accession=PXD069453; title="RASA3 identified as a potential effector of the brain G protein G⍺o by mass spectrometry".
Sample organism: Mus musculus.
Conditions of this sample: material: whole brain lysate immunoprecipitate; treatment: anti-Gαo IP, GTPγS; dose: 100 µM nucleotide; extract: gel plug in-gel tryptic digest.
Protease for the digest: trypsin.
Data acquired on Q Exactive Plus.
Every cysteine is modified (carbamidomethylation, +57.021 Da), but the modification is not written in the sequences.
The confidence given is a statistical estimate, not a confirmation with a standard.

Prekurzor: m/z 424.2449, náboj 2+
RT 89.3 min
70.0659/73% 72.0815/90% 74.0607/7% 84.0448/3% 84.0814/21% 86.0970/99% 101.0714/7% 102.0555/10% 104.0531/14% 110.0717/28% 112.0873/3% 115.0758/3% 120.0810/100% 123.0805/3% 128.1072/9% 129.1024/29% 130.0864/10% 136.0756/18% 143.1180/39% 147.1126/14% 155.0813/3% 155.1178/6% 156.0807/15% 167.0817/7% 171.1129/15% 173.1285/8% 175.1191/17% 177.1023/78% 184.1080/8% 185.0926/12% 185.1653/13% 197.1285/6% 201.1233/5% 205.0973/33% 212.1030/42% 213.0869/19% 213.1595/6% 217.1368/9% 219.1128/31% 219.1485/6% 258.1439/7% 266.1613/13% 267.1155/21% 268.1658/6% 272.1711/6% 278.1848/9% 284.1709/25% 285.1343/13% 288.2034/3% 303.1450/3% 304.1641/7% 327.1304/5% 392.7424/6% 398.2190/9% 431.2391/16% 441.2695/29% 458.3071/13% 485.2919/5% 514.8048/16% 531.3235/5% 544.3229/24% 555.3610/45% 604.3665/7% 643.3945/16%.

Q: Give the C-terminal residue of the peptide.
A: Lysine, i.e. K.

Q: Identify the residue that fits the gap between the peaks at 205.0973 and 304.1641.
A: Observed 99.0668, residue mass 99.0684, matched to valine (V).

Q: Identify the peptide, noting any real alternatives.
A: GFVLFHK - 95%

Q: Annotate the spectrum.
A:
V immonium 72.0815
K-NH3 immonium 84.0814
L/I immonium 86.0970
H immonium 110.0717
F immonium 120.0810
y1-H2O 129.1024
y1-NH3 130.0864
y1 147.1126
a2 177.1023
VL-CO internal 185.1653
b2 205.0973
VL internal 213.1595
y2-H2O 266.1613
y2 284.1709
FH internal 285.1343
b3 304.1641
LFH internal 398.2190
y3 431.2391
y4 544.3229
y5 643.3945

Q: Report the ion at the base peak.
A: It is F immonium at m/z 120.0810: the immonium ion of phenylalanine.